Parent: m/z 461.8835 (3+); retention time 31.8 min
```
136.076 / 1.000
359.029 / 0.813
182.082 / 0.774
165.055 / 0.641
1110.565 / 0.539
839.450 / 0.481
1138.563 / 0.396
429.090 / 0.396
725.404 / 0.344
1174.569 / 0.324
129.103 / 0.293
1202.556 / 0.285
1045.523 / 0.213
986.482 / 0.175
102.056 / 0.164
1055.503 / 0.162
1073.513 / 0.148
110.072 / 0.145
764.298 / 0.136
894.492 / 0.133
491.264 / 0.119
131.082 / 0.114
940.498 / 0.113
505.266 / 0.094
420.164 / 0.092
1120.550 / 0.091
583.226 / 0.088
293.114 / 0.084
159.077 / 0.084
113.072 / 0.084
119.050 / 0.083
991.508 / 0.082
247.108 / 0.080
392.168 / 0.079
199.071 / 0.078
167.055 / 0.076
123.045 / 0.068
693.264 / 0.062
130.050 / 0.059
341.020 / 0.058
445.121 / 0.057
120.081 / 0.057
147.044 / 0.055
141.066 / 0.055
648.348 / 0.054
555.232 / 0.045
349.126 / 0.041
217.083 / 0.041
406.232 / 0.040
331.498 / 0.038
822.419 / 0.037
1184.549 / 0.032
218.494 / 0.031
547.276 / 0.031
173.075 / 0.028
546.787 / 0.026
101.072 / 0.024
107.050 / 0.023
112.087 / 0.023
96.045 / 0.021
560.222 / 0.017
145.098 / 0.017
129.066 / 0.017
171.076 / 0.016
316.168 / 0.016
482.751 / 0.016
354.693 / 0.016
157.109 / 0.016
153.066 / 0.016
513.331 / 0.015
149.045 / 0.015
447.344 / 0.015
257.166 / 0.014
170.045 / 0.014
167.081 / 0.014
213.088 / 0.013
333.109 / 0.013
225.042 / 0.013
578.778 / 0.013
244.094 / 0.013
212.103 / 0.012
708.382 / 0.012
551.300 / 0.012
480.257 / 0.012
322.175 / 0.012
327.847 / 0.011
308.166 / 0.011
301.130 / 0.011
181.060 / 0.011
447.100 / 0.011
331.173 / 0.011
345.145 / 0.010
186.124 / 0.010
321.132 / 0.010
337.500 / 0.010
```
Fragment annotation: y1 (182.082), b4++ (257.166), b6 (725.404), b7 (839.450), b8 (986.482), b9 (1073.513), b10 (1202.556), y2-H2O (293.114), b6-NH3 (708.382), b6-NH3++ (354.693), b7-NH3 (822.419), b9-H2O (1055.503), b10-CH4SO (1138.563), b10-H2O (1184.549), a9 (1045.523), E immonium (102.056), R-NH3 immonium (112.087), Y immonium (136.076)
Match: RSIRPDNM(+15.99)SEY, confident, 99%
Monoisotopic mass: 1382.6249 Da; Precursor error: +2.7 ppm

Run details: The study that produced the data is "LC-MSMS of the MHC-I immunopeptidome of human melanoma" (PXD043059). Sample organism: Homo sapiens. Experimental condition: extract: MHC class I immunoprecipitated peptides. Enzyme field: none; sample not digested. The experiment used orbitrap as its mass spectrometer.